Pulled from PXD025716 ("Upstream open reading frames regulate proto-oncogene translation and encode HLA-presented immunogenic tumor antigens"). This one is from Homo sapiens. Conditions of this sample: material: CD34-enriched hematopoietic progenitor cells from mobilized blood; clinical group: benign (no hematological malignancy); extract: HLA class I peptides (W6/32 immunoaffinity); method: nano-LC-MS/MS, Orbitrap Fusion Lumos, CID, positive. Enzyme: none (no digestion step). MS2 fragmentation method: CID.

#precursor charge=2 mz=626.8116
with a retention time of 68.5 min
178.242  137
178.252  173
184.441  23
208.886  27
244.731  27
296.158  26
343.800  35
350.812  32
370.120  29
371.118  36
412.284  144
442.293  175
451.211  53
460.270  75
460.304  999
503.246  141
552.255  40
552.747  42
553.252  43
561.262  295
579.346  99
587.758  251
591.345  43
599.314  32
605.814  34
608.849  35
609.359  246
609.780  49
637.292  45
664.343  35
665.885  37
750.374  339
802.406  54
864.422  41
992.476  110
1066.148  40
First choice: RYMWINQEL
Chance of being right: 0.99
Modified residues: none | Formula: C57H85N15O15S | Monoisotopic mass: 1251.6070 Da | Precursor error: +1.3 ppm | Bonds covered: 6 of 8 | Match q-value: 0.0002 | Species: Homo sapiens | Order taken from the database: R1-M3
Explained peaks: 451.211: b3, 503.246: y4, 552.255: b8-H2O(2+), 552.747: b8-NH3(2+), 553.252: b8-NH3(2+)+i, 561.262: b8(2+), 637.292: b4, 750.374: b5, 802.406: y6, 864.422: b6, 992.476: b7